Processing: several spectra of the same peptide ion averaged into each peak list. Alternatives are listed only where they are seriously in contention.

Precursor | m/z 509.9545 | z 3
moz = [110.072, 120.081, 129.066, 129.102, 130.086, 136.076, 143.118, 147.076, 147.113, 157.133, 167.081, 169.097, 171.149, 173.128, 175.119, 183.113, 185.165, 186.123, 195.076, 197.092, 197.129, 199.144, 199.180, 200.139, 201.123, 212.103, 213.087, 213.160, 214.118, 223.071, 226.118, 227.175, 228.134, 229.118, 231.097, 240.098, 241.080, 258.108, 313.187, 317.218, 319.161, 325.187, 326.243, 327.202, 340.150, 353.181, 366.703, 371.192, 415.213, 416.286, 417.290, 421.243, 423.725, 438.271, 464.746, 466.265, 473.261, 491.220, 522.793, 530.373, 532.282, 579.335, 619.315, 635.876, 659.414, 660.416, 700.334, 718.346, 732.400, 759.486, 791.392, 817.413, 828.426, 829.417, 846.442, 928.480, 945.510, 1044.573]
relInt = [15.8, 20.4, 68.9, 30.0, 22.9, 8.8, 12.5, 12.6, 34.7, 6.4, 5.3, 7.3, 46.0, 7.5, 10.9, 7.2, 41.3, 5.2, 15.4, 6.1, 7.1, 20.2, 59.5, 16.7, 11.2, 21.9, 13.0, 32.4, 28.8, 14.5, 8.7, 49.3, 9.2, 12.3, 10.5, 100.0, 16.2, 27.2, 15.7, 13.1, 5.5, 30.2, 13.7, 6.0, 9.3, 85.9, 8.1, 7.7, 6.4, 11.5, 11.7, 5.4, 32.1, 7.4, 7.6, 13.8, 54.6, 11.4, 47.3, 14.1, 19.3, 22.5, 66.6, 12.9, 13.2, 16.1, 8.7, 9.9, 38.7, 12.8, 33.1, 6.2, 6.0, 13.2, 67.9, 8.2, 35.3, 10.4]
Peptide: EQLLVVNLSGRGDK 0.99
Mods: none
Elemental formula: C65H114N20O22
Calculated monoisotopic mass: 1526.8417 Da
Matched intensity: 70%
Protein's organism: Escherichia coli
Residues whose order the peaks leave open: E1-Q2, G10-R11, G12-D13
Assignments:
  147.113 y1
  319.161 y3
  532.282 y5
  619.315 y6
  732.400 y7
  366.703 y7(2+)
  846.442 y8
  423.725 y8(2+)
  945.510 y9
  473.261 y9(2+)
  1044.573 y10
  522.793 y10(2+)
  579.335 y11(2+)
  635.876 y12(2+)
  258.108 b2
  371.192 b3
  129.102 y1-H2O
  130.086 y1-NH3
  828.426 y8-H2O
  829.417 y8-NH3
  415.213 y8-NH3(2+)
  928.480 y9-NH3
  464.746 y9-NH3(2+)
  240.098 b2-H2O
  241.080 b2-NH3
  353.181 b3-H2O
  466.265 b4-H2O
  171.149 internal-VV-CO
  173.128 internal-LS-CO
  183.113 internal-LS-H2O
  185.165 internal-LV-CO
  186.123 internal-VN-CO
  199.144 internal-VV
  199.180 internal-LL-CO
  200.139 internal-NL-CO
  201.123 internal-LS
  213.160 internal-LV
  214.118 internal-VN
  227.175 internal-LL
  228.134 internal-NL
  313.187 internal-VVN
  326.243 internal-LLV
  327.202 internal-VNL

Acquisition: The biological source of the sample is Escherichia coli. The spectra were recorded with HCD fragmentation.